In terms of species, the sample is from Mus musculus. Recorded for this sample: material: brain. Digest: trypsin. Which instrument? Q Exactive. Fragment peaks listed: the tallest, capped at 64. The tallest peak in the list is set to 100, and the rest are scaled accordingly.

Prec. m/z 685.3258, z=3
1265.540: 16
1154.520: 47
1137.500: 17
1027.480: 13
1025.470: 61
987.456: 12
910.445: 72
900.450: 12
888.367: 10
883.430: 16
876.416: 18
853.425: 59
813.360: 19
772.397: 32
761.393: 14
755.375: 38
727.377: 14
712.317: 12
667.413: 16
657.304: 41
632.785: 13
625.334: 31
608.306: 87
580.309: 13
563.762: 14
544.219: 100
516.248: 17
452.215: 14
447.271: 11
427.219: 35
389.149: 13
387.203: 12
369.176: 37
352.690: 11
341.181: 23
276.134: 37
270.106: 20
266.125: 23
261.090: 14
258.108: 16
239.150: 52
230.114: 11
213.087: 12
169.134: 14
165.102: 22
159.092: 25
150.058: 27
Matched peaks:
  150.058 y1
  544.219 y4
  657.304 y5
  853.425 y7
  427.219 y7++
  910.445 y8
  1025.470 y9
  1154.520 y10
  625.334 b6
  772.397 b7
  900.450 b8
  261.090 y2-H2O
  389.149 y3-H2O
  1137.500 y10-NH3
  1265.540 y11-NH3
  632.785 y11-H2O++
  239.150 b2-H2O
  452.215 b4-NH3
  608.306 b6-NH3
  755.375 b7-NH3
  883.430 b8-NH3
  563.762 b10-H2O++
  1027.480 parent++
  213.087 int PD
  230.114 int QE-CO
  258.108 int QE
  266.125 int HQ
  276.134 int FQ
  341.181 int KPD
  369.176 int PDGV
  447.271 int PVIH
  516.248 int PDGVF
Best match: QKPDGVFQEDGPVIHQEM - almost certain, 99%
Molecular formula: C89H136N24O30S | Precursor mass error: -0.9 ppm | Matched intensity: 81% | Backbone bonds with an ion: 9 of 17 | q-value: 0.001 | From protein: Complement C3 (C3, P01027) | Position in protein: 1112-1129 | Residues the ladder does not order: Q1-V6, P12-V13, H15-E17